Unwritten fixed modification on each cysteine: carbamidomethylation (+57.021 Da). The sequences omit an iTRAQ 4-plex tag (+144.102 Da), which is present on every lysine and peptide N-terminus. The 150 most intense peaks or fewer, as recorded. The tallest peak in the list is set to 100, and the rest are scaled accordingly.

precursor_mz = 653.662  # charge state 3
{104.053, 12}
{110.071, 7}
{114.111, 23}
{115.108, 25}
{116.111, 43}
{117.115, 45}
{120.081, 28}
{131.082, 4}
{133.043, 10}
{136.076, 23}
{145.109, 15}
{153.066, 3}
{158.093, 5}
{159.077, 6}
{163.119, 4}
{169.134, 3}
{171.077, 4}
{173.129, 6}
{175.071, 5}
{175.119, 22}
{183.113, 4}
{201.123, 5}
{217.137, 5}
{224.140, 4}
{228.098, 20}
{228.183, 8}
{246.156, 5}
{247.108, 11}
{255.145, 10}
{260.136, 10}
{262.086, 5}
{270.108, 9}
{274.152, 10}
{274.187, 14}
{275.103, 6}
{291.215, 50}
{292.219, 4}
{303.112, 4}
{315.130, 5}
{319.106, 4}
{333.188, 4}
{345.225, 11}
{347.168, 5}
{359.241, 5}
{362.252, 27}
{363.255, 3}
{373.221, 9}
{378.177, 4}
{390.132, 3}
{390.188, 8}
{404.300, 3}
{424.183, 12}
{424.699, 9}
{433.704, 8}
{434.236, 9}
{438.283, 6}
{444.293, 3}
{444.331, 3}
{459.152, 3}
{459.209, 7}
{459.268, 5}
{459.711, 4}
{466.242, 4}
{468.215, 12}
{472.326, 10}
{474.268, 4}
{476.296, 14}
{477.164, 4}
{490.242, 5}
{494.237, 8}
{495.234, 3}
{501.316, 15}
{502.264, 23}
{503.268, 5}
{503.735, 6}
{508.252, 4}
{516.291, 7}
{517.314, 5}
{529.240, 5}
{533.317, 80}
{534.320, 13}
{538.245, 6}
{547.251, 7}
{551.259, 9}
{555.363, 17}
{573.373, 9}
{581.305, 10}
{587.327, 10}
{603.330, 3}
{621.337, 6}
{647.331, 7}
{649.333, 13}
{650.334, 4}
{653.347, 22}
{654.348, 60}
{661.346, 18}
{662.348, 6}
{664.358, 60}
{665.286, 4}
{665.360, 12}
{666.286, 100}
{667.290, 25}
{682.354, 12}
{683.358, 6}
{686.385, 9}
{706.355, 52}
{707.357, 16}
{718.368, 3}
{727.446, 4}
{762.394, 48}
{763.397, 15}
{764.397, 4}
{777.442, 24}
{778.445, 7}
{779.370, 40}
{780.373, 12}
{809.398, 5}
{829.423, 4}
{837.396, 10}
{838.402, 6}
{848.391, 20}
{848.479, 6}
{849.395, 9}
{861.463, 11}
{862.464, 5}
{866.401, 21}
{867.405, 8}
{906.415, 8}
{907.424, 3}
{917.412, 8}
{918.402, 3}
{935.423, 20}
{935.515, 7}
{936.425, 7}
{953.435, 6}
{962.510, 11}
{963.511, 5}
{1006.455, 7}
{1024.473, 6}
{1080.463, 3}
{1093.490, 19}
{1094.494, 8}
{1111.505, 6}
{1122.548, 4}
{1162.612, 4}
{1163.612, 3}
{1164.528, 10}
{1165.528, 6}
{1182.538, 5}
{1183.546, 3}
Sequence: DSFGDLSSASAIMGNAK
Confidence: high
Modifications: only the fixed ones | Chemical formula: C77[13C]6H135N21[15N]2O29S | Calculated mass: 1957.9659 Da | Intensity explained: 54% | Bond coverage: 16 of 16 | Measured neutral mass: 1957.964 Da | Residues whose order the peaks leave open: none
Labelled peaks: 104.053 (Imm-M), 114.111 (tag reporter), 115.108 (tag reporter), 116.111 (tag reporter), 117.115 (tag reporter), 120.081 (Imm-F), 131.082 (internal SA-CO), 145.109 (cleaved tag), 159.077 (internal SA), 173.129 (internal LS-CO), 175.071 (internal SS), 183.113 (internal LS-H2O), 201.123 (internal LS), 260.136 (b1+), 274.187 (y1-NH3+), 291.215 (y1+), 292.219 (y1+ iso1), 303.112 (internal MGN), 345.225 (y2-NH3+), 347.168 (b2+), 362.252 (y2+), 363.255 (y2+ iso1), 459.268 (y3-NH3+), 466.242 (a3+), 476.296 (y3+), 494.237 (b3+), 516.291 (y4-NH3+), 533.317 (y4+), 534.320 (y4+ iso1), 551.259 (b4+), 647.331 (y5-NH3+), 664.358 (y5+), 665.360 (y5+ iso1), 666.286 (b5+), 667.290 (b5+ iso1), 777.442 (y6+), 778.445 (y6+ iso1), 779.370 (b6+), 780.373 (b6+ iso1), 838.402 (a7+), 848.391 (b7-H2O+), 848.479 (y7+), 849.395 (b7-H2O+ iso1), 866.401 (b7+), 867.405 (b7+ iso1), 935.423 (b8-H2O+), 935.515 (y8+), 936.425 (b8-H2O+ iso1), 953.435 (b8+), 1006.455 (b9-H2O+), 1024.473 (b9+), 1093.490 (b10-H2O+), 1094.494 (b10-H2O+ iso1), 1111.505 (b10+), 1162.612 (y11-H2O+), 1163.612 (y11-H2O+ iso1), 1164.528 (b11-H2O+), 1165.528 (b11-H2O+ iso1), 1182.538 (b11+), 1183.546 (b11+ iso1)

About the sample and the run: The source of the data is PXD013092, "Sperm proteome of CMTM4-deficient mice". The specimen is from Mus musculus. Pooled sperm proteins reduced with DTT, alkylated with iodoacetamide, trypsin digested overnight, iTRAQ labelled; analysed on a Q Exactive. Enzymatic digestion was performed using trypsin. Instrument for these spectra: Q Exactive.